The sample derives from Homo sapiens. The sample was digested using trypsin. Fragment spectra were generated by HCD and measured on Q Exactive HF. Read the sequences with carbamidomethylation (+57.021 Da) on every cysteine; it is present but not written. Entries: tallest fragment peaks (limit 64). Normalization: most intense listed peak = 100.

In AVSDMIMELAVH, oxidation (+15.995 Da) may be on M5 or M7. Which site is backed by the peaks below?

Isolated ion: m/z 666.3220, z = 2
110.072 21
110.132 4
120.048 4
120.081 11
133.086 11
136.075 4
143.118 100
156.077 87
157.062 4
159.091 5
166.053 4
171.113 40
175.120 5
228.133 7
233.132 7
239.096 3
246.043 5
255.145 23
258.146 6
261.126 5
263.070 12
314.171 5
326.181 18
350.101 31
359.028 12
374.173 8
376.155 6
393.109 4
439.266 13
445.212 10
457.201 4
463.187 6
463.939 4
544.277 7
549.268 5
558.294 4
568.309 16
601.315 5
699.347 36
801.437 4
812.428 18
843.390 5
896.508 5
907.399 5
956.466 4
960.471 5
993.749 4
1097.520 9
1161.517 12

Modification site M5, peptide AVSDM(+15.99)IMELAVH. A modification at M5 accounts for y6+ at 699.347 and y7+ at 812.428, whereas one at M7 does not.

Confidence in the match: 99%
Ions assigned: 110.07 imm. H, 143.12 a2+, 156.08 y1+, 171.11 b2+, 233.13 M(+15.99)I-CO internal, 255.15 y2+, 258.15 b3+, 261.13 M(+15.99)I internal, 263.07 DM(+15.99) internal, 314.17 ELA internal, 326.18 y3+, 350.10 SDM(+15.99) internal, 374.17 IME internal, 376.16 DM(+15.99)I internal, 439.27 y4+, 445.21 MELA internal, 463.19 SDM(+15.99)I internal, 568.31 y5+, 699.35 y6+, 812.43 y7+, 1161.52 y10+